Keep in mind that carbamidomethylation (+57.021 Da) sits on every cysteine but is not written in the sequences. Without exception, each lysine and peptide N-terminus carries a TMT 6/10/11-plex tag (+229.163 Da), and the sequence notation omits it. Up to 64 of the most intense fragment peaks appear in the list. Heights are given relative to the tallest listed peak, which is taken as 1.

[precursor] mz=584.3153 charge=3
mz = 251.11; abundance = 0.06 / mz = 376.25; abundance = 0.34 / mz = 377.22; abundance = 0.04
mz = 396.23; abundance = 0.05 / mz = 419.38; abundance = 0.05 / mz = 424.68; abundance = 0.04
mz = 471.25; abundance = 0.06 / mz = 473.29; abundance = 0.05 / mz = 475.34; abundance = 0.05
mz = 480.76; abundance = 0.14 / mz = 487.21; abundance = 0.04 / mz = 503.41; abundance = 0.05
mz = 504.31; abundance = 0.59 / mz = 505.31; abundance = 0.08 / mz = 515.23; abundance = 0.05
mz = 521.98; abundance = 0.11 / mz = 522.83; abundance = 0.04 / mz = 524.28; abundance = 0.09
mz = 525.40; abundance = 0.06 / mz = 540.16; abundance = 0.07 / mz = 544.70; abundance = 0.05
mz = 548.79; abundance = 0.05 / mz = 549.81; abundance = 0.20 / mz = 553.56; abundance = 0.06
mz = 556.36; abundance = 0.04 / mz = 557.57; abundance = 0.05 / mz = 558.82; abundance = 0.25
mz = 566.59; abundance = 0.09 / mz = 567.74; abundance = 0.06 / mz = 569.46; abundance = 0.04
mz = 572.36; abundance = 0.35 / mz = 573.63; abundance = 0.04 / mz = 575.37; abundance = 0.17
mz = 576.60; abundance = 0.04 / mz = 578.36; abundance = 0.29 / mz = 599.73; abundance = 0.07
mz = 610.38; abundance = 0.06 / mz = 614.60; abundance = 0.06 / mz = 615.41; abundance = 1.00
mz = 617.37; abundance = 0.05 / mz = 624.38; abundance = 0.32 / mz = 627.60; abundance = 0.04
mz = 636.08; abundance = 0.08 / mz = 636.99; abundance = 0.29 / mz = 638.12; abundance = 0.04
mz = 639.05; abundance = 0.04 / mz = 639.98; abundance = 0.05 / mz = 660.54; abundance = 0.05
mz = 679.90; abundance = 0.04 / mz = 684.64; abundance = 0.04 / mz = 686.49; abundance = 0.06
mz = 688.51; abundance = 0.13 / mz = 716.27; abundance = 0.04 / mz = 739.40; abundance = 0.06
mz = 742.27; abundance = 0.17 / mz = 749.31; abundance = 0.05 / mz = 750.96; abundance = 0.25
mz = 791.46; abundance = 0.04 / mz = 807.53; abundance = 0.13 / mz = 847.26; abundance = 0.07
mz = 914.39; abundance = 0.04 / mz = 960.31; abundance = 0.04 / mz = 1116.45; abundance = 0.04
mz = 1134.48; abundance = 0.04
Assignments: y1 +K (376.25) | y2 +Q (504.31) | y3 +L (617.37) | y5 +SS (791.46) | y5 2+ (396.23) | y9 2+ (639.98) | b2 +DQ (473.29) | b4 +NE (716.27) | b5 +M (847.26) | b6 +L (960.31) | b6 2+ (480.76) | b7 2+ +S (524.28) | b8 +S (1134.48) | b9 2+ +L (624.38) | b10 2+ +Q (688.51) | y4-H2O (686.49) | b8-H2O 2+ (558.82) | b9-H2O 2+ (615.41) | p-H2O 3+ (578.36) | y1 13C (377.22) | y2 13C (505.31)
Rank 1: DQNEMLSSLQK
Estimated confidence: probable, 90%
Calculated monoisotopic mass: 1749.9337 Da | Explained intensity: 52% | Cleavages seen: 8 of 10 | From protein: Dystrophin (DMD, P11532) | Measured neutral mass: 1749.924 Da

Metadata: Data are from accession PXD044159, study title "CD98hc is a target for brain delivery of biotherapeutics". The sample was sourced from Homo sapiens. Brain capillaries lysed in DDM buffer, sonicated, reduced/alkylated, TCA-precipitated, LysC/trypsin digested, TMT 10-plex labelled, pooled, high-pH reversed-phase fractionated into 8 fractions; LC-MS2/MS3 on Orbitrap Fusion. The digesting enzyme was trypsin. Acquisition details: instrument Orbitrap Fusion, fragmentation CID. Fragment m/z values are accurate only to about 0.5.